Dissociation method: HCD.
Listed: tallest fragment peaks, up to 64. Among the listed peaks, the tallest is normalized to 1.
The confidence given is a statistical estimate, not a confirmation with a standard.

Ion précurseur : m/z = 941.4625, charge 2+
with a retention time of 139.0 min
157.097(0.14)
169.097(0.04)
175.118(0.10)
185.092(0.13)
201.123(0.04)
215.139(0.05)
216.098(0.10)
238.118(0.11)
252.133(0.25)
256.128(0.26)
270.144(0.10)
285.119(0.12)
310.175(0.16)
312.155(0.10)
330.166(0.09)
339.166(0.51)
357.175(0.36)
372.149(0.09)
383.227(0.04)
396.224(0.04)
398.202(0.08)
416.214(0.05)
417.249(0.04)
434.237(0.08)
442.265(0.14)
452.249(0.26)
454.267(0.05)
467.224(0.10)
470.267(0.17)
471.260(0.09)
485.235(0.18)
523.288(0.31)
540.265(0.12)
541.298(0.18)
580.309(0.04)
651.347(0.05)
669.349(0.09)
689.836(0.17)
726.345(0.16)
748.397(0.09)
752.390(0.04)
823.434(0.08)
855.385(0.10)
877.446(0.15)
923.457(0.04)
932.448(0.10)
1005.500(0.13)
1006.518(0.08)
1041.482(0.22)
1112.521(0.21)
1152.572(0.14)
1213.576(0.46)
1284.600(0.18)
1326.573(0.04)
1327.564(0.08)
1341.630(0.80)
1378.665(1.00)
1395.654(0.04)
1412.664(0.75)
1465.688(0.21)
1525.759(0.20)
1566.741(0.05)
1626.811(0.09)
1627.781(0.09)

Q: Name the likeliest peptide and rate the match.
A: SPATLAGATAVSEWTEYK
Estimated confidence: 99%
Lower-ranked matches: -

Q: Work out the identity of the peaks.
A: 157.097 a2, 169.097 internal PA, 185.092 b2, 215.139 internal TL, 238.118 b3-H2O, 252.133 internal PAT-H2O, 256.128 b3, 270.144 internal PAT, 310.175 y2, 339.166 b4-H2O, 357.175 b4, 383.227 internal PATL, 442.265 a5, 452.249 b5-H2O, 454.267 internal PATLA, 470.267 b5, 523.288 b6-H2O, 540.265 y4, 541.298 b6, 580.309 b7-H2O, 651.347 b8-H2O, 669.349 b8, 726.345 y5, 752.390 b9-H2O, 823.434 b10-H2O, 855.385 y6, 932.448 precursor-H2O 2+, 1041.482 y8, 1112.521 y9, 1213.576 y10, 1284.600 y11, 1341.630 y12, 1395.654 y13-NH3, 1412.664 y13, 1525.759 y14, 1626.811 y15

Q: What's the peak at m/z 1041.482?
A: That peak, m/z 1041.482, is y8: the last 8 residues (VSEWTEYK), charge 1+.

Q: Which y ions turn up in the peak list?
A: y2, y4, y5, y6, y8, y9, y10, y11, y12, y13, y14 and y15.

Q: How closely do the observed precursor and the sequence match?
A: Compared with the calculated m/z (941.4651), the error amounts to -2.7 ppm.